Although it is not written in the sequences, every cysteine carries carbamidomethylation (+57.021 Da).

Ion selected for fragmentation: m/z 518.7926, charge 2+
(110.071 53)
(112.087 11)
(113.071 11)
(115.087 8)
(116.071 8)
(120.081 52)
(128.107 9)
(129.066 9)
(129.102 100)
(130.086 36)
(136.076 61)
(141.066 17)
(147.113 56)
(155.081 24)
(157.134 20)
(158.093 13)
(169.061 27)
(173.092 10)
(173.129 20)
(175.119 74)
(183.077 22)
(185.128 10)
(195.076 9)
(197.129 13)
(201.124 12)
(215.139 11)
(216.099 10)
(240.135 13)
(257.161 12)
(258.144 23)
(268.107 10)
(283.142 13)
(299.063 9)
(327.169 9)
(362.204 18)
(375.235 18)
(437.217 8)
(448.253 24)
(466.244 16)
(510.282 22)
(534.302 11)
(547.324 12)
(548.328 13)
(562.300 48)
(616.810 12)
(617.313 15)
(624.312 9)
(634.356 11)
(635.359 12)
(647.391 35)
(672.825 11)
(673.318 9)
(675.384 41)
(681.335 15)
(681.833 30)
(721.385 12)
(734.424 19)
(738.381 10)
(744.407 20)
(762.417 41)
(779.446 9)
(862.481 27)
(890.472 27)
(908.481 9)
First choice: [Acetyl]-RLSYISQK
Probability correct: 60%
Neutral mass: 1035.571 Da
Peak assignments: {"112.087": "imm(R-NH3)", "129.102": "y1-H2O", "130.086": "y1-NH3", "136.076": "imm(Y)", "147.113": "y1", "257.161": "y2-H2O", "258.144": "y2-NH3", "362.204": "y3", "510.282": "precursor-NH3++", "534.302": "a4", "562.300": "b4", "647.391": "a5", "675.384": "b5", "734.424": "a6", "744.407": "b6-H2O", "762.417": "b6", "862.481": "a7", "890.472": "b7"}

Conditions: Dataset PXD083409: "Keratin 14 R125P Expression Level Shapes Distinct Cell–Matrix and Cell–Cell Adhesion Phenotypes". Biological source: Homo sapiens. Sample details: material: integrin adhesion complexes from keratinocytes; time: 72 h culture; extract: DTBP-crosslinked integrin adhesion complex isolation, in-gel trypsin digestion. Cleavage enzyme: trypsin. The experiment used Q Exactive HF as its mass spectrometer.